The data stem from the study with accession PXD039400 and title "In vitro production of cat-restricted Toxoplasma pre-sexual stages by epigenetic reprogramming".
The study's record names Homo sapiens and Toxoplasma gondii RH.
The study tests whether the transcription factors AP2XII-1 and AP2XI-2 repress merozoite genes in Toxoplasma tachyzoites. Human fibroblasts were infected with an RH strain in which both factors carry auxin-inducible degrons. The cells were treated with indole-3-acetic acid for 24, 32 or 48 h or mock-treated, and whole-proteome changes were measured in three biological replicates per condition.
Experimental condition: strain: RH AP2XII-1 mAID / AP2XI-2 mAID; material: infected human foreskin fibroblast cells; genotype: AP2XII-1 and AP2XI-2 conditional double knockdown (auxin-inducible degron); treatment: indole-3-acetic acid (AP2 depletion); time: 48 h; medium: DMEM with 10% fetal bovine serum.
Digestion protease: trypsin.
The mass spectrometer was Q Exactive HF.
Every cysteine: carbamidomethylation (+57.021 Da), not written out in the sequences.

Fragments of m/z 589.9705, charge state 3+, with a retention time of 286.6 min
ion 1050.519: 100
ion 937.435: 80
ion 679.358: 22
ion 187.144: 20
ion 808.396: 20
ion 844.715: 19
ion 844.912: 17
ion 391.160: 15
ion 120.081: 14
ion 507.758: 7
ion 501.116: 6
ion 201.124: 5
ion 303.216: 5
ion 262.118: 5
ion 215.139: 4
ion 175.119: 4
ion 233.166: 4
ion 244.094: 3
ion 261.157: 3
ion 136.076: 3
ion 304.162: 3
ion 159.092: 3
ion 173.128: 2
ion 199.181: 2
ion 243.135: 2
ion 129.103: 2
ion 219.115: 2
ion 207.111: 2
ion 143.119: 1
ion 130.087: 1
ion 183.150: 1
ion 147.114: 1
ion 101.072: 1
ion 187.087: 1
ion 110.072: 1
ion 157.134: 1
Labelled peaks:
m/z 147.11: y1 +K
m/z 303.22: y2 +R
m/z 679.36: y5 +FND
m/z 808.40: y6 +E
m/z 937.44: y7 +E
m/z 1050.52: y8 +L
m/z 215.14: b2 +TI
m/z 129.10: y1-H2O
m/z 130.09: y1-NH3
m/z 187.14: a2
m/z 243.14: int. EL
m/z 244.09: int. NE
m/z 262.12: int. FN
m/z 391.16: int. FNE
m/z 120.08: Imm-F
Top candidate: TIFNELLEEFNDRK, almost certain
Formula: C79H122N20O26
Calculated monoisotopic mass: 1766.8839 Da
Precursor error: +3.3 ppm
Backbone bonds with an ion: 7 of 13
Source protein: Dynamin-like protein, putative (BN1205_058930, B9Q341)
Organism: Toxoplasma gondii